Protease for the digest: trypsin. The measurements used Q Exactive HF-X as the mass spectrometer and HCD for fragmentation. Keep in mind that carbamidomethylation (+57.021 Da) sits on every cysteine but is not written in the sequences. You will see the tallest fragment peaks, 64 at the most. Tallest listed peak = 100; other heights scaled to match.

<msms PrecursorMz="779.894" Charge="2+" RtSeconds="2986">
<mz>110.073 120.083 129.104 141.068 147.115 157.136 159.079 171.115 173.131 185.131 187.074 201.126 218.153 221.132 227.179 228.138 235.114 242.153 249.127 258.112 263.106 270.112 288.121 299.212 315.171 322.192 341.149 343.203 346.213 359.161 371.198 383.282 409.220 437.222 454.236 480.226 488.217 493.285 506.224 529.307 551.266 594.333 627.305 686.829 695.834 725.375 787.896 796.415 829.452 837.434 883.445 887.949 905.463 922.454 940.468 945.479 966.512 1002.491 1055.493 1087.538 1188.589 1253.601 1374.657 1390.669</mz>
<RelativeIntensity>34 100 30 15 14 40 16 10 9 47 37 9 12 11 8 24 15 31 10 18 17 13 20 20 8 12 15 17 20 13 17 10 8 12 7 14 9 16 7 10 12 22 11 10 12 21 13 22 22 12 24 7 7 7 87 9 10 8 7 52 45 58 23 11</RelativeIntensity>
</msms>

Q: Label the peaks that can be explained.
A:
* 147.115 = y1 +K
* 218.153 = y2 +A
* 346.213 = y4 +GA
* 493.285 = y5 +F
* 594.333 = y6 +T
* 725.375 = y7 +M
* 796.415 = y8 +A
* 883.445 = y9 +S
* 940.468 = y10 +G
* 1087.538 = y11 +F
* 1188.589 = y12 +T
* 1374.657 = y14 +GE
* 185.131 = b2 +IA
* 242.153 = b3 +G
* 371.198 = b4 +E
* 129.104 = y1-18
* 201.126 = y2-17
* 922.454 = y10-18
* 454.236 = b5-18
* 157.136 = a2
* 343.203 = a4
* 141.068 = SA-18 internal
* 159.079 = SA internal
* 187.074 = GE internal
* 221.132 = TF-28 internal
* 249.127 = TF internal
* 258.112 = AGE internal
* 270.112 = GET-18 internal
* 288.121 = GET internal
* 359.161 = AGET internal
* 120.083 = immonium F

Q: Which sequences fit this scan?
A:
- IAGETFGSAMTFGAAK - 0.90
- LAGETFGSAMTFGAAK - 0.10
Leucine and isoleucine cannot be told apart here.